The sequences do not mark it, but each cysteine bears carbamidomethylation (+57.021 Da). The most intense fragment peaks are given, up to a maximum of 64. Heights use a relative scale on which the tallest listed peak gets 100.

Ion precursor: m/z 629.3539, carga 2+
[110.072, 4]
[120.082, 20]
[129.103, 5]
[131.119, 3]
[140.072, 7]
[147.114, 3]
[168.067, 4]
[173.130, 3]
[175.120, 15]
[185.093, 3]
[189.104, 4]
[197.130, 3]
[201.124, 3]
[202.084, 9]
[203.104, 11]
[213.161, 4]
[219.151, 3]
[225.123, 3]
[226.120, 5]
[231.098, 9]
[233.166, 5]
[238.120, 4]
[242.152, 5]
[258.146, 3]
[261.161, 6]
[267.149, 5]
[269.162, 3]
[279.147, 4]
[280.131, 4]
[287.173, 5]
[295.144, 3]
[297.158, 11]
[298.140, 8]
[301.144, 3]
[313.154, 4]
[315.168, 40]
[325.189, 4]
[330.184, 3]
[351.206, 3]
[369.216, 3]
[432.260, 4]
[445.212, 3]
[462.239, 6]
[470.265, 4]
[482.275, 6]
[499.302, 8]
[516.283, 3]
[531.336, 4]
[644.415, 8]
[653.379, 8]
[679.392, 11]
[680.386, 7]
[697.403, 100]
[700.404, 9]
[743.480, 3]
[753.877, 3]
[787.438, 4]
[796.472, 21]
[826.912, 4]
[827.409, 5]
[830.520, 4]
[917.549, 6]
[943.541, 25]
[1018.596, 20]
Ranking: {"NSLFVPTPVQR": "secure"}
Modified residues: none
Bond coverage: 6 of 10
Protein match: Phytanoyl-CoA dioxygenase domain-containing protein 1 (PHYHD1, Q5SRE7)
Precursor neutral mass: 1256.693 Da
Fragment ions: {"immonium F": 120.08, "SL-28 internal": 173.13, "y1": 175.12, "VP internal": 197.13, "SL internal": 201.12, "b2": 202.08, "LF-28 internal": 233.17, "LF internal": 261.16, "a3": 287.17, "b3-18": 297.16, "b3-17": 298.14, "b3": 315.17, "PVQ internal": 325.19, "b4-17": 445.21, "b4": 462.24, "y4-17": 482.28, "y4": 499.30, "y6-18": 679.39, "y6": 697.40, "y7": 796.47, "y8": 943.54}

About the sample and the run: Species: Homo sapiens. MS2 fragmentation method: HCD.